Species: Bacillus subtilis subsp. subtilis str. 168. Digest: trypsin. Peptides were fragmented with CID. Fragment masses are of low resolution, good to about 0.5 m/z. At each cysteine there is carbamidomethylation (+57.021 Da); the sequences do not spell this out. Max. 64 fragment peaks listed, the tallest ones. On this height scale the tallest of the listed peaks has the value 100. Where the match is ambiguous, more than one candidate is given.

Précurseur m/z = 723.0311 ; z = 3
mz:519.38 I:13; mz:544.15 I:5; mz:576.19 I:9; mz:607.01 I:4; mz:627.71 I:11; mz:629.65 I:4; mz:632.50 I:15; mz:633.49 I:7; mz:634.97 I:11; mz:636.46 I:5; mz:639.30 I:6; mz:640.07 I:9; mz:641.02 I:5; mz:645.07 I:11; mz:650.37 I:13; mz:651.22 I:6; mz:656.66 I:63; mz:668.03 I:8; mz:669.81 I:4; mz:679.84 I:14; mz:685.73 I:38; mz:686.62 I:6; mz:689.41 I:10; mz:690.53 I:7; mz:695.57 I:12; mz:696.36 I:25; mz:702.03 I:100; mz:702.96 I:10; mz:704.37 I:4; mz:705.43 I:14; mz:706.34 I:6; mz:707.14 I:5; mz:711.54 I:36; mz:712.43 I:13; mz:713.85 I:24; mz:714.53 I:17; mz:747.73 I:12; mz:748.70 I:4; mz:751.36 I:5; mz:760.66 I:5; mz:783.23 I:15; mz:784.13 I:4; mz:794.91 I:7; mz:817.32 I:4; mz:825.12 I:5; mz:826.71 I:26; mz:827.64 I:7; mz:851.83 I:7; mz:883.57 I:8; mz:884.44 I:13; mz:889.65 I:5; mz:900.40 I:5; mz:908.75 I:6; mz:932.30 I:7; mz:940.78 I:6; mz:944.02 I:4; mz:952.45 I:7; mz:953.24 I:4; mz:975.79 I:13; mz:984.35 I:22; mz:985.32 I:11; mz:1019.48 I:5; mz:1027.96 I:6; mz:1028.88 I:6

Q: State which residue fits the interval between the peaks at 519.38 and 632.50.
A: The spacing of 113.12 matches leucine or isoleucine (L/I), whose residue mass is 113.08.

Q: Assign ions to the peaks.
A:
* 519.38 = y5
* 632.50 = y6 +L
* 576.19 = y10(2+)
* 747.73 = y13(2+) +SQK
* 783.23 = y14(2+) +A
* 826.71 = y15(2+) +S
* 883.57 = y16(2+) +N
* 984.35 = y18(2+) +SN
* 656.66 = y18(3+)
* 685.73 = y19(3+) +S
* 640.07 = y11(2+) or b12(2+)
* 633.49 = y6 iso1

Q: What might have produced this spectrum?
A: LSSNNSASQKNM[+15.9949]EKLSSGLR
Confidence: 0.99
Other contenders: none in contention